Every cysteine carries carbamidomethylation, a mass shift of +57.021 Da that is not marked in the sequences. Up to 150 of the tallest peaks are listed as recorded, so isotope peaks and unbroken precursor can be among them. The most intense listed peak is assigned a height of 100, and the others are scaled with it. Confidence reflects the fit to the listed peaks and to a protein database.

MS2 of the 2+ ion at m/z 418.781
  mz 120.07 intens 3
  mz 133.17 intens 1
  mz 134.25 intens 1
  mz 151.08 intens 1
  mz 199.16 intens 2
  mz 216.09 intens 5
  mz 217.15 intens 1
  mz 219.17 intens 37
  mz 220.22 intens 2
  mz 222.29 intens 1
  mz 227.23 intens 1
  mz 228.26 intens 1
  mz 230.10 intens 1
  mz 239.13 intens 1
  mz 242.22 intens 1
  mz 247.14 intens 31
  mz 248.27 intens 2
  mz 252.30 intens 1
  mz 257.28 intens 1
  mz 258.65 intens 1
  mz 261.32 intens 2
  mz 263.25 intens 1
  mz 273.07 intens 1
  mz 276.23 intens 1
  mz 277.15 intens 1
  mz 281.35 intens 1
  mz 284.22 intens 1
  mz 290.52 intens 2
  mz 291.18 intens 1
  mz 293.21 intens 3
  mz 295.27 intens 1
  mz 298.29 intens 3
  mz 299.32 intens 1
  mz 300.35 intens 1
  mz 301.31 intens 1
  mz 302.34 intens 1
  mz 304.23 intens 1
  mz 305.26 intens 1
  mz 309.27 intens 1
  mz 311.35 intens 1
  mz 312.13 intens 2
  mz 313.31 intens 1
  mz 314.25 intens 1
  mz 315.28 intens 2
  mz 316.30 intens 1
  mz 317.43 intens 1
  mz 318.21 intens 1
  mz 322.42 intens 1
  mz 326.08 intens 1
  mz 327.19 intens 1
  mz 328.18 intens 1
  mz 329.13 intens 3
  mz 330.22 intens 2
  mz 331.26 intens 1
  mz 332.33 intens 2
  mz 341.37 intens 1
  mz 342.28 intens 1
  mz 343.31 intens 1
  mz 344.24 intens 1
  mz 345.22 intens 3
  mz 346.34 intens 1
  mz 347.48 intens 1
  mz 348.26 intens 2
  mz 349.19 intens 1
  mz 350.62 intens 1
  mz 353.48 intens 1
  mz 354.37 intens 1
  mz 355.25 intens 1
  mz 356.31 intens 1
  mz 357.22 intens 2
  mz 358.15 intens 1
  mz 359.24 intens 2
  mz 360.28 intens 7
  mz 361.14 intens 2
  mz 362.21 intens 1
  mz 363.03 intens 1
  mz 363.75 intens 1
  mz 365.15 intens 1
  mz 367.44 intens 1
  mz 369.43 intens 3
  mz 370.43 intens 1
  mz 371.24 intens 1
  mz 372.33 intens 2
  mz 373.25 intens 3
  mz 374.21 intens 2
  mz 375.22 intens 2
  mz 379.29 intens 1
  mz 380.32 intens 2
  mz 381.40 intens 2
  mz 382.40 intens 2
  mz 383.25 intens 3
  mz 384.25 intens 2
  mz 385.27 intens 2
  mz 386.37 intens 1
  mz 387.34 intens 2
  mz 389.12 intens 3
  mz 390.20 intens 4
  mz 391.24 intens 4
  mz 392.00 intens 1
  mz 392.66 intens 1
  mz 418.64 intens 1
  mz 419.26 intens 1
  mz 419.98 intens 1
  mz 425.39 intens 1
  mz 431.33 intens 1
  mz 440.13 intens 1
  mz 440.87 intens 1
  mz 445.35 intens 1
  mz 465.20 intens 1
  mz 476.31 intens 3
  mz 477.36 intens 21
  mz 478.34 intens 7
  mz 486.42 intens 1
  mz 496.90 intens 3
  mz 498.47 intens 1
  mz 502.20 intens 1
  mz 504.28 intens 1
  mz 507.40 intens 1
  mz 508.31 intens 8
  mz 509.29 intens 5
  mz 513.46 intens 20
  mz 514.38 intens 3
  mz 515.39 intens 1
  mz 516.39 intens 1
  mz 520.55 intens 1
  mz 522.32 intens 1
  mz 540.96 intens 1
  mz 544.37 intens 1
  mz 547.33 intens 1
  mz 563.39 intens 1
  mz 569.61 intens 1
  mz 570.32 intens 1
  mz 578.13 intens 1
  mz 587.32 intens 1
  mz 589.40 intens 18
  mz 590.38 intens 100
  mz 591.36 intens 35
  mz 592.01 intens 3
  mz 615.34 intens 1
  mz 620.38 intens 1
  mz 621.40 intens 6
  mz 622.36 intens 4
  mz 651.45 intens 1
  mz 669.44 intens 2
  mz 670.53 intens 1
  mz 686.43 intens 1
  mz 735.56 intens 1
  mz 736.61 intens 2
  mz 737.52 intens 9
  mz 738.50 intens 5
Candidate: VFLALAAK[+4.0251]
Confidence: near certain, 98%
Mods: a SILAC label on K8
Calculated monoisotopic mass: 835.5469 Da
Explained intensity: 52%
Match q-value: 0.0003
Protein: DNA-dependent protein kinase catalytic subunit (PRKDC, P78527)
Protein's organism: Homo sapiens
Observed mass: 835.547 Da
Order not fixed by the main ion series: A4-L5, A6-K8
Ion assignments:
m/z 590.38: y6
m/z 219.17: a2
m/z 591.36: y6 M+1
m/z 247.14: b2
m/z 477.36: y5
m/z 737.52: y7
m/z 360.28: b3
m/z 478.34: y5 M+1
m/z 738.50: y7 M+1
m/z 120.07: imm(F)
m/z 293.21: y3
m/z 361.14: b3 M+1

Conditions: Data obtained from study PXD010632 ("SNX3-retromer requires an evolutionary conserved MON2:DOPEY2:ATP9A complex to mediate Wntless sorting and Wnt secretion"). The sample material stems from Homo sapiens. Conditions of this sample: strain: RPE-1; material: cell lysate; extract: GFP nanotrap immunoprecipitation; silac channels: GFP (light), GFP-SNX3 (medium), GFP-SNX12 (heavy). Cleaved with trypsin. The fragmentation method was CID, and the measurements were made on LTQ Orbitrap Velos. Fragment tolerance: 0.5 m/z.